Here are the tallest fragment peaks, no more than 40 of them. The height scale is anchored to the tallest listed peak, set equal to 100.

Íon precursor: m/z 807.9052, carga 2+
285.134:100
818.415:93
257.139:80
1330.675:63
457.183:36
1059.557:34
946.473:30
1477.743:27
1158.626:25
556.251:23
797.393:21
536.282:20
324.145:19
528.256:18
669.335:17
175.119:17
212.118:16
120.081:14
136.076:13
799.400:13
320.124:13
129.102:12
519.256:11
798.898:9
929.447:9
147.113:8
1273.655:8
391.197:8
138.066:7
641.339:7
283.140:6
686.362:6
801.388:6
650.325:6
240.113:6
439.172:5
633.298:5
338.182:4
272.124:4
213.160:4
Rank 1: HFGDVLQPANPTYR
Est. probability: 0.99
Mods: none
Monoisotopic mass: 1613.7950 Da
Mass error: +0.5 ppm
Matched intensity: 92%
Bond coverage: 11 of 13
Neutral mass: 1613.796 Da
Ion assignments: 175.119: y1, 338.182: y2, 536.282: y4, 650.325: y5, 818.415: y7, 946.473: y8, 1059.557: y9, 1158.626: y10, 1273.655: y11, 1330.675: y12, 1477.743: y13, 285.134: b2, 457.183: b4, 556.251: b5, 669.335: b6, 797.393: b7, 519.256: y4-NH3, 633.298: y5-NH3, 801.388: y7-NH3, 929.447: y8-NH3, 324.145: b3-H2O, 439.172: b4-H2O, 257.139: a2, 528.256: a5, 641.339: a6, 798.898: prec-H2O^2+, 213.160: VL internal, 272.124: GDV internal, 283.140: PAN internal, 320.124: FGD internal, 120.081: imm(F), 136.076: imm(Y), 799.400: prec-H2O^2+ isotope

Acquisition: The enzyme used for digestion was trypsin. For these measurements the instrument was Q Exactive and fragmentation was done by HCD.